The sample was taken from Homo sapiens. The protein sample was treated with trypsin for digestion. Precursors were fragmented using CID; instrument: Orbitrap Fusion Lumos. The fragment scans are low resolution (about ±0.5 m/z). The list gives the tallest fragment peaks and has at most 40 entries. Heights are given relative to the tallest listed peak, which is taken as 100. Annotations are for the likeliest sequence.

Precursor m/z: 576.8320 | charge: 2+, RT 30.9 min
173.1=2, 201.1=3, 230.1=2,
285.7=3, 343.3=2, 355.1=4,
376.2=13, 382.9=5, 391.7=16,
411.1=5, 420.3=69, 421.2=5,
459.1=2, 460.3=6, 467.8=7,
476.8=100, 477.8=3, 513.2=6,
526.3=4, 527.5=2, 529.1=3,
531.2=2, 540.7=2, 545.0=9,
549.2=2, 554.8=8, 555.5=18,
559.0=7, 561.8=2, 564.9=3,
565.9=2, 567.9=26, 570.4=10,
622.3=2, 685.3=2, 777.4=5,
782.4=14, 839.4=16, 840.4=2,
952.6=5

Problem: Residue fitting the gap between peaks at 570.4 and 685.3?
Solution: Difference 114.9, in line with aspartate (D) (residue mass 115.0).

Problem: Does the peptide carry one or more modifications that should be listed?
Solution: Yes. To report: a TMT 6/10/11-plex tag on K9.

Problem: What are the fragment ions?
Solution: a2 (173.1); b2 (201.1); y1 (376.2); y5²⁺ (391.7); y6²⁺ (420.3); y7-H2O²⁺ (467.8); y7²⁺ (476.8); y2 (513.2); y8²⁺ (526.3); p-H2O²⁺ (567.9); y3 (570.4); b7-H2O (622.3); y4 (685.3); b8 (777.4); y5 (782.4); y6 (839.4); y6 isotope (840.4); y7 (952.6)

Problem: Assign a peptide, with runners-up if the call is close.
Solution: TVIGPDGHK(+229.16), 99%

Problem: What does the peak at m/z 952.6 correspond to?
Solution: The ion at m/z 952.6 is y7, corresponding to the last 7 residues (IGPDGHK), charge 1+.

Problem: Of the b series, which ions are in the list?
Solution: b2 and b8.

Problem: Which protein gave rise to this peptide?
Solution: Fibrinogen alpha chain (FGA, P02671), residues 468 to 476.

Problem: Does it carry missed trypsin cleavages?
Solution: No, none.